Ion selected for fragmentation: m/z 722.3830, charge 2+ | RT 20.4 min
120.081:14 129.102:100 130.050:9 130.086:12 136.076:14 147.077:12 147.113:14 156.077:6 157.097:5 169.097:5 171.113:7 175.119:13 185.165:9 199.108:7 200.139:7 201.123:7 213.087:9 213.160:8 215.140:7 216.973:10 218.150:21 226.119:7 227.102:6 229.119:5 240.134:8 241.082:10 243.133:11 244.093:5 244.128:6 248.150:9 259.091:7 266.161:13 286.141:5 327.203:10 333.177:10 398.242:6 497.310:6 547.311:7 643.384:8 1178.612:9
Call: HKGEINFATIDAK
Confidence in the match: 90%
Alternatives: n/a
Modified residues: none
Explained intensity: 50%
Bonds covered: 5 of 12
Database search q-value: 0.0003
Neutral mass: 1442.751 Da
Stretches of unproven order: H1-K2, G3-A8, T9-I10
Ions assigned: 129.102 = y1-H2O, 218.150 = y2, 120.081 = immonium F, 147.113 = y1, 266.161 = b2, 130.086 = y1-NH3, 333.177 = y3, 1178.612 = y11, 248.150 = b2-H2O, 201.123 = y2-NH3, 547.311 = y5, 200.139 = y2-H2O

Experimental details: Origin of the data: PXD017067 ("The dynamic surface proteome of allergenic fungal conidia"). Recorded for this sample: organism: Alternaria alternata; material: resting conidia. Protease for the digest: trypsin. The measurements were made on Q Exactive.